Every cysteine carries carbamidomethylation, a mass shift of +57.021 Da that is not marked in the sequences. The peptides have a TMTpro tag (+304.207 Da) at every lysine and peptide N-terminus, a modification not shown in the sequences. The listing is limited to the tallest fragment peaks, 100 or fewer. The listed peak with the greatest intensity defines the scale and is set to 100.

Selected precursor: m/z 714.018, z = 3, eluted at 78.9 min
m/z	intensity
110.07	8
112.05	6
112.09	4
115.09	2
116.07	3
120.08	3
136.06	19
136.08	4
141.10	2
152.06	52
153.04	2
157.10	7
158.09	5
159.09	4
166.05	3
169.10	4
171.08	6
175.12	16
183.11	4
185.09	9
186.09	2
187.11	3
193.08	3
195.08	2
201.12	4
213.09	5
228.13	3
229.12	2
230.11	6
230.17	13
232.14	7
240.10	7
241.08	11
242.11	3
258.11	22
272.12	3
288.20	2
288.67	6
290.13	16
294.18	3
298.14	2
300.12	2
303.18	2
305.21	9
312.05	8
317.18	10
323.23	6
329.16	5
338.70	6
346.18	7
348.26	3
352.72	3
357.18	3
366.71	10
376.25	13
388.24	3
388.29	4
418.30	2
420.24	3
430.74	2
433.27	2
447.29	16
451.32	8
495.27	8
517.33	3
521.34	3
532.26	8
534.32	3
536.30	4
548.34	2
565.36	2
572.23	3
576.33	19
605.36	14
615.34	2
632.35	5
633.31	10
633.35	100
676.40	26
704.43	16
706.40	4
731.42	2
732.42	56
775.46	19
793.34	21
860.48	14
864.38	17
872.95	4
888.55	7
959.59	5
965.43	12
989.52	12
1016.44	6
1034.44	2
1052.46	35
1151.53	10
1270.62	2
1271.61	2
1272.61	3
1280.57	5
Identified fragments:
* 112.09 = immonium R-17
* 157.10 = int. GV
* 158.09 = y1-17
* 159.09 = immonium W
* 169.10 = int. VS-18
* 175.12 = y1
* 187.11 = int. VS
* 201.12 = int. EV-28
* 228.13 = int. VQ
* 229.12 = int. EV
* 230.11 = int. QE-28
* 232.14 = y2
* 240.10 = int. QE-18
* 258.11 = int. QE
* 305.21 = whole tag
* 329.16 = y3-17
* 346.18 = y3
* 348.26 = a1
* 357.18 = int. VQE
* 376.25 = b1
* 447.29 = b2
* 532.26 = y4
* 548.34 = a3
* 576.33 = b3
* 605.36 = a4
* 615.34 = b4-18
* 633.31 = y5
* 633.35 = b4
* 704.43 = a5
* 732.42 = b5
* 793.34 = y6
* 860.48 = b6
* 864.38 = y7
* 965.43 = y8
* 989.52 = b7
* 1034.44 = y9-18
* 1052.46 = y9
* 1151.53 = y10
* 1280.57 = y11
Call: AAEGVQEVSTACTWNGR (prob. 99%)
Molecular formula: C83[13C]7H143N25[15N]2O31S; Monoisotopic mass: 2139.0340 Da; Explained intensity: 57%; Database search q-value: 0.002; Protein match: Alpha-1-syntrophin (SNTA1, Q13424); Species: Homo sapiens; Neutral mass: 2139.032 Da; Order not shown by the fragments: none

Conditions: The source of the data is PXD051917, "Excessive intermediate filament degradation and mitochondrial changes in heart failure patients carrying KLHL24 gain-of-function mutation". The analysed material came from Homo sapiens. Protease for the digest: trypsin. Mass spectrometer Orbitrap Exploris 480, fragmentation HCD.